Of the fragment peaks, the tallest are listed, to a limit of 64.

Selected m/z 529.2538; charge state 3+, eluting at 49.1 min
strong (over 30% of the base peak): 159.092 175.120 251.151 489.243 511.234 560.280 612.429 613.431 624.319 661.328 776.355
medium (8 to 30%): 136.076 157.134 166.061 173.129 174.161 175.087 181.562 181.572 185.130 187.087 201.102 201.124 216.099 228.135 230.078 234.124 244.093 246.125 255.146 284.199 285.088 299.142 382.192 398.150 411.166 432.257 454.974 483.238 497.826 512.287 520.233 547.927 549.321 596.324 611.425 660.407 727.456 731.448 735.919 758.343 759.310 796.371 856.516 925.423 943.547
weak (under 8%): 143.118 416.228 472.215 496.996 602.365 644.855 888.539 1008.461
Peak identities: 159.09 immonium W | 175.12 y1 | 251.15 b2 | 382.19 b3 | 398.15 int. HME | 472.22 y4-17 | 483.24 a4 | 489.24 y4 | 511.23 b4 | 560.28 y5 | 596.32 a5 | 624.32 b5 | 661.33 y6 | 758.34 y7-18 | 776.36 y7 | 925.42 b7 | 1008.46 b8-18
Hits:
  IHMEIWDTAGQER (0.99)
PTMs: none
Precursor mass error: +2.6 ppm
Matched intensity: 48%
Bonds covered: 9 of 12
From protein: GTP-binding protein YPT10 (YPT10, P38146)
Residues: 59-71
Species: Saccharomyces cerevisiae
Observed mass: 1584.740 Da

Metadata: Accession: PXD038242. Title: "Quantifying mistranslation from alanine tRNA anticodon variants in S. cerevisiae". Species: Saccharomyces cerevisiae. Recorded for this sample: material: cells; medium: medium lacking leucine and uracil. enzyme=trypsin. Setup: Orbitrap Eclipse, HCD.